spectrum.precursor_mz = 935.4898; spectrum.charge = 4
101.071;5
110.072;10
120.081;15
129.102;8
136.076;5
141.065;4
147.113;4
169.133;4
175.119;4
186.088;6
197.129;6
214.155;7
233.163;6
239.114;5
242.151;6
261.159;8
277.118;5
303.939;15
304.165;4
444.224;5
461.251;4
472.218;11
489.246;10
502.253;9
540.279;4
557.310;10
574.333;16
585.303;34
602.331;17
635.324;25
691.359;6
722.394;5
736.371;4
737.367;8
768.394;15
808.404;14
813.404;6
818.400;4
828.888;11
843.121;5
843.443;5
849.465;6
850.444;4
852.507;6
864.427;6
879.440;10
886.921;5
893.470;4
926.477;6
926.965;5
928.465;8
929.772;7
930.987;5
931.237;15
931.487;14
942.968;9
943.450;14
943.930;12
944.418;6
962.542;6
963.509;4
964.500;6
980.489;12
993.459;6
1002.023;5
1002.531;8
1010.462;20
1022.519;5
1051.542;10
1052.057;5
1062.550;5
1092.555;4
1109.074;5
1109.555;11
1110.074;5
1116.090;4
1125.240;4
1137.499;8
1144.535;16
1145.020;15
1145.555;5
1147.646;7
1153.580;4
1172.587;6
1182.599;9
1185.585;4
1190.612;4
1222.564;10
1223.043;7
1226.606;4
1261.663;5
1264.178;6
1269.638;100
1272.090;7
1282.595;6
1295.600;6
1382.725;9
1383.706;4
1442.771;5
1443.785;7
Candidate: HTQLQQILQQYQQVIQHSPHIQTMSLDVQLR
Confidence: very likely
Mods: none
Intensity explained: 16%
Cleavages seen: 10 of 30
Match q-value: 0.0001
Source protein: YLP motif-containing protein 1 (Ylpm1, Q9R0I7)
Measured neutral mass: 3737.930 Da
Peak assignments: 175.119 -> y1, 1062.550 -> y9, 1190.612 -> y10, 1002.023 -> y17^2+, 1051.542 -> y18^2+, 926.477 -> y23^3+, 239.114 -> b2, 736.371 -> b6, 849.465 -> b7, 962.542 -> b8, 691.359 -> b11^2+, 850.444 -> b21^3+, 1172.587 -> y10-18, 1092.555 -> b18-18^2+, 930.987 -> parent-18^4+, 931.237 -> parent-17^4+, 101.071 -> imm(Q), 110.072 -> imm(H), 136.076 -> imm(Y), 931.487 -> parent-17^4+ iso1, 1002.531 -> y17^2+ iso1

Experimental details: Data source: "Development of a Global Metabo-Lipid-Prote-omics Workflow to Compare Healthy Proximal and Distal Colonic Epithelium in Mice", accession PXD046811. Source organism: Mus musculus. The sample was digested using trypsin. Fragment spectra were generated by HCD and measured on Q Exactive HF-X.